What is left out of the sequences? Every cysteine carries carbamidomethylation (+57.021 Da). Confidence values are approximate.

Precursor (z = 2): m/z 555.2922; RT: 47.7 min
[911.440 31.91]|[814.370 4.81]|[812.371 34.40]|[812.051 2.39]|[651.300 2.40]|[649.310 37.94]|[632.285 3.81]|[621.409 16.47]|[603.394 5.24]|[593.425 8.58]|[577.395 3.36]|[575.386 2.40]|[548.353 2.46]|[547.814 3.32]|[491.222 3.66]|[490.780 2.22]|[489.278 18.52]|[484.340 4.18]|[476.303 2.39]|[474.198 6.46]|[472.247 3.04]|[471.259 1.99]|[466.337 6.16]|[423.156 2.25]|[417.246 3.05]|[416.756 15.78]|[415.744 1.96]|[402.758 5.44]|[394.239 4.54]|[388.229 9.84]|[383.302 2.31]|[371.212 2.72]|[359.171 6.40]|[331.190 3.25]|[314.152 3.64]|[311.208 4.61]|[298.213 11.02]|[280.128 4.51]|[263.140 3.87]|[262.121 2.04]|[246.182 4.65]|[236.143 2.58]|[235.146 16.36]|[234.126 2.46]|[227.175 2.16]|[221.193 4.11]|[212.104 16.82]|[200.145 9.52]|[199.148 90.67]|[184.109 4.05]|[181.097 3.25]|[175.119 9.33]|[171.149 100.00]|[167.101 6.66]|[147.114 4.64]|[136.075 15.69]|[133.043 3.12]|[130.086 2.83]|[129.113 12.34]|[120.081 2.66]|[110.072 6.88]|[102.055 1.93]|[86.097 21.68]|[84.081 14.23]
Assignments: y1 +R 175.119, y4 +GGV 388.229, y5 +T 489.278, y6 +C 649.310, y7 +Y 812.371, y8 +V 911.440, b3 +VVV 298.213, y5-NH3 472.247, y6-NH3 632.285, a2 171.149, internal VY-CO 235.146, internal VY 263.140, Imm-R 129.113, Imm-C(cam) 133.043, Imm-Y 136.075
Proposed peptide: VVVYCTGGVR (confident)
Monoisotopic mass: 1108.5699 Da | Precursor error: -0.1 ppm | Bond coverage: 6 of 9 | From protein: tRNA uridine(34) hydroxylase (trhO, Q04MY5) | Organism: Streptococcus pneumoniae | Measured neutral mass: 1108.570 Da | Order not shown by the fragments: G7-V9

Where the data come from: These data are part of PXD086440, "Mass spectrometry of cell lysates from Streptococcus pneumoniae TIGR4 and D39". The study's record names Streptococcus pneumoniae TIGR4 and Streptococcus pneumoniae D39. Sample details: strain: TIGR4; genotype: wild type; material: cell lysate; extract: size-exclusion fractions 4-5, >10 kDa, SDS-PAGE band. Peptides were generated by digestion with trypsin. The instrument was Q Exactive HF.